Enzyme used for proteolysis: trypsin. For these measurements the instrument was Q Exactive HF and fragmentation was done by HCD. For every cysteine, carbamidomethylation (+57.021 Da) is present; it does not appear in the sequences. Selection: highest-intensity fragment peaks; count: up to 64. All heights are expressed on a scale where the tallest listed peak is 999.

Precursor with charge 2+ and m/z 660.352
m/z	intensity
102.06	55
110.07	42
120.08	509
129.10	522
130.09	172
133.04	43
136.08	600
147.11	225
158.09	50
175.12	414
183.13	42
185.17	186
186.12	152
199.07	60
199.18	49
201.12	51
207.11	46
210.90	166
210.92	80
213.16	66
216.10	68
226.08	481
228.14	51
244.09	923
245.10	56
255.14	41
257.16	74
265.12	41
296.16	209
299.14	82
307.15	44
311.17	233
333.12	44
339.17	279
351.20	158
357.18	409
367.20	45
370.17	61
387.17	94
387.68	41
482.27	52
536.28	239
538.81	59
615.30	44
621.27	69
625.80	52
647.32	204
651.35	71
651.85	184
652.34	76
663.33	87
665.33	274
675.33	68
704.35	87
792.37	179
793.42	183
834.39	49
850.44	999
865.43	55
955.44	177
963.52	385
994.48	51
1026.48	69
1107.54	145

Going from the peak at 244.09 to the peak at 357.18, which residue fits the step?
The observed gap, 113.09, agrees with the residue mass of leucine or isoleucine (L/I), 113.08.

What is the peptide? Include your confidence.
ENLLGKEGQGFK [99%]

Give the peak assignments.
{"a1": 102.06, "imm F": 120.08, "y1-H2O": 129.10, "y1-NH3": 130.09, "y1": 147.11, "int GK": 186.12, "a2": 216.10, "b2-H2O": 226.08, "b2": 244.09, "b3-H2O": 339.17, "y3": 351.20, "b3": 357.18, "y9²⁺": 482.27, "y5": 536.28, "y10²⁺": 538.81, "y6-H2O": 647.32, "p-H2O²⁺": 651.35, "y6": 665.33, "y7": 793.42, "y8": 850.44, "y9": 963.52}